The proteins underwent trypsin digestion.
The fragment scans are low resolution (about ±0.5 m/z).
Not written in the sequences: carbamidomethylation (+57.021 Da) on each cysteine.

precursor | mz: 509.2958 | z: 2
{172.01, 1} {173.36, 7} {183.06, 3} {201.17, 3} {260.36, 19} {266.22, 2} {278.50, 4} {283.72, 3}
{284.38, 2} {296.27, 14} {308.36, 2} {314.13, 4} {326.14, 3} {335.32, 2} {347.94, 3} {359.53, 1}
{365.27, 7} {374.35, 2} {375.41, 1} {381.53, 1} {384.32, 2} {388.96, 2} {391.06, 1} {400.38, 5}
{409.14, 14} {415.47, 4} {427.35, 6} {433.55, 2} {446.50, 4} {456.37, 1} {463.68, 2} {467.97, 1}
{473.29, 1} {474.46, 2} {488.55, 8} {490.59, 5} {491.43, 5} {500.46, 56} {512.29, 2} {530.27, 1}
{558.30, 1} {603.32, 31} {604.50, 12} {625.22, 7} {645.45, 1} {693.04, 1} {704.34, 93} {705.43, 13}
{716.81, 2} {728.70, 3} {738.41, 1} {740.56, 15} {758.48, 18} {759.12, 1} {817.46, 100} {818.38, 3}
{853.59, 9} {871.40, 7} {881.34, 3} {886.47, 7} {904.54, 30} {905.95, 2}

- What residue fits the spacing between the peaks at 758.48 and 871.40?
  Observed 112.92, residue mass 113.08, matched to leucine or isoleucine (L/I).

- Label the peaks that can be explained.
  260.36 is y2 +LK; 488.55 is y4 +LD; 603.32 is y5 +D; 704.34 is y6 +T; 817.46 is y7 +I; 409.14 is y7 2+; 904.54 is y8 +S; 201.17 is b2 +LS; 314.13 is b3 +I; 758.48 is b7; 871.40 is b8 +L; 886.47 is y8-H2O; 183.06 is b2-H2O; 296.27 is b3-H2O; 512.29 is b5-H2O; 625.22 is b6-H2O; 740.56 is b7-H2O; 853.59 is b8-H2O; 500.46 is precursor-H2O 2+; 604.50 is y5 iso1; 705.43 is y6 iso1; 818.38 is y7 iso1

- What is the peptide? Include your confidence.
  LSITDLDLK
Confidence: confident, 99%

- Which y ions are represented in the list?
  y2, y4, y5, y6, y7 and y8.

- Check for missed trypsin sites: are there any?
  No.

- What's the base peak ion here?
  The identity of the m/z 817.46 peak is y7: the last 7 residues (ITDLDLK), charge 1+.

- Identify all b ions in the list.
  b2, b3, b7 and b8.